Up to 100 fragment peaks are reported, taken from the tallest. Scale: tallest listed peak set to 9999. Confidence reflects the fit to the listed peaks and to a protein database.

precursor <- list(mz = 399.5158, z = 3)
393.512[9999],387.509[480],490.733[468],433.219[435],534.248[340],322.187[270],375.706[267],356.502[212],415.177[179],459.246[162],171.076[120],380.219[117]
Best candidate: ESDDKYHFR
Confidence: 99%
Mods: none
Chemical formula: C52H73N15O18
Theoretical neutral mass: 1195.5258 Da
Intensity explained: 93%
Order not shown by the fragments: K5-Y6, F8-R9
Peak labels: 393.512 is prec-18^3+; 490.733 is y(7)^2+; 433.219 is y(6)^2+; 534.248 is y(8)^2+; 322.187 is y(2); 375.706 is y(5)^2+; 356.502 is y(8)^3+; 459.246 is y(3)

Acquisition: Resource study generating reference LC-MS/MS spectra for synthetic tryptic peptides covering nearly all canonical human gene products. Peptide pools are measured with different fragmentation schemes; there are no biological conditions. Conditions of this sample: run type: standard. Spectra were acquired by HCD fragmentation. These are synthetic peptides, not a digest.